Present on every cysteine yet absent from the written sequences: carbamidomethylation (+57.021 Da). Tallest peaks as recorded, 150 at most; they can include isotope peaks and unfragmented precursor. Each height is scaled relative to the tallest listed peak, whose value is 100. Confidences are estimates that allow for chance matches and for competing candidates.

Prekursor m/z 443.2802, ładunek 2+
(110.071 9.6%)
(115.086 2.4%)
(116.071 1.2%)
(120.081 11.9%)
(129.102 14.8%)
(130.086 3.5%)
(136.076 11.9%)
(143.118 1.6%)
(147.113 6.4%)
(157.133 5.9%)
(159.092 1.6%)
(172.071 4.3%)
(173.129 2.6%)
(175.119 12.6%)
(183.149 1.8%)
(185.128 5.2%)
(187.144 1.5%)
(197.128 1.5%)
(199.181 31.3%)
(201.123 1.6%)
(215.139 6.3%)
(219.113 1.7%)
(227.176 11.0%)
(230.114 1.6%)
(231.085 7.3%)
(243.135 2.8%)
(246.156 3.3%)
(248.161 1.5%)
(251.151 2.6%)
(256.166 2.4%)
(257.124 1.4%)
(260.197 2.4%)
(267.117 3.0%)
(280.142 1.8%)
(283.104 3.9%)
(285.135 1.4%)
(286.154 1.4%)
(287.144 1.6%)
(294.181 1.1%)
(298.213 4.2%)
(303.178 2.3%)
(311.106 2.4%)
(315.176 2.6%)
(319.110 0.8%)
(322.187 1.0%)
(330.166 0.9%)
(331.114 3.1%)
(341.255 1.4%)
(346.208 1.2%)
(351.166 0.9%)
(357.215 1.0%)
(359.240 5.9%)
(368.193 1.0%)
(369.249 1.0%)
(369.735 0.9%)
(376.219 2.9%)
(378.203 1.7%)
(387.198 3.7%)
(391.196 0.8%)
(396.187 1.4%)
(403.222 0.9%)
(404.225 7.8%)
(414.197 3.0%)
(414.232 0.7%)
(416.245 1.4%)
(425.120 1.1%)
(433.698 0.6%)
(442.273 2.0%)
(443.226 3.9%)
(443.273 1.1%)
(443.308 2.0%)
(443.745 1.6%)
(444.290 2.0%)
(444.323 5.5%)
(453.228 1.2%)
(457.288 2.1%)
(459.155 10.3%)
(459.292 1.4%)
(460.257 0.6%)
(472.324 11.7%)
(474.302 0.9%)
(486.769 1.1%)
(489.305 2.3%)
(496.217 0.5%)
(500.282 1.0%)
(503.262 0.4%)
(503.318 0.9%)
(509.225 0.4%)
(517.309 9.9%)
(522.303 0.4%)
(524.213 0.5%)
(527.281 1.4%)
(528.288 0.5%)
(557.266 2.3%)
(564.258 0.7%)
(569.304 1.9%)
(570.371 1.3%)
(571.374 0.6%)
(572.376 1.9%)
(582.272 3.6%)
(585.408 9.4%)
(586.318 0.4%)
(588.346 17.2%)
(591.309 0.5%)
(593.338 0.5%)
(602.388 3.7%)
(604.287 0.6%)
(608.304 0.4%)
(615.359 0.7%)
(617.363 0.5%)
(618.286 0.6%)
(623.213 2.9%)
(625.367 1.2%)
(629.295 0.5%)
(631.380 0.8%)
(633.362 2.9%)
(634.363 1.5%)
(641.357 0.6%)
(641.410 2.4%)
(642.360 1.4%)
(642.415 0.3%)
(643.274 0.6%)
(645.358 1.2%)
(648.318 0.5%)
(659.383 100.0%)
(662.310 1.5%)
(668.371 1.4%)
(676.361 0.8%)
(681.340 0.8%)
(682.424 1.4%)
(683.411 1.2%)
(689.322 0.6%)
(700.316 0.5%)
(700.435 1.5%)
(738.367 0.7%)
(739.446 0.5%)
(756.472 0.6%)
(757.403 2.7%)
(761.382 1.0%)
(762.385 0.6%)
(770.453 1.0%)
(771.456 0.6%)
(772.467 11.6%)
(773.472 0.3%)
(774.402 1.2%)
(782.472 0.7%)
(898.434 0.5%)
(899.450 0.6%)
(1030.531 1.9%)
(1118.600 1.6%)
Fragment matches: int IA-CO at 157.133, y1 at 175.119, int IA at 185.128, int IT-CO at 187.144, int IT-H2O at 197.128, a2 at 199.181, int IT at 215.139, b2 at 227.176, int TGA at 230.114, y2 at 246.156, int IAA at 256.166, y3-NH3 at 286.154, b3 at 298.213, y3 at 303.178, a4 at 341.255, int AAIT at 357.215, b4 at 369.249, y4-NH3 at 387.198, y4 at 404.225, y5-NH3 at 500.282, y5 at 517.309, y6 at 588.346, y7-NH3 at 642.360, y7 at 659.383, y8 at 772.467, y8 13C at 773.472
Best candidate: IIAAITGAR
Confidence: 0.99
Error: +1.7 ppm
Backbone bonds with an ion: 8 of 8
Residues whose order the peaks leave open: none

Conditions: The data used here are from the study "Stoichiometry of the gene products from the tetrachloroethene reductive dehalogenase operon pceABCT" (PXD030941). Proteolysis: trypsin. Mass spectrometer used: Orbitrap Exploris 480.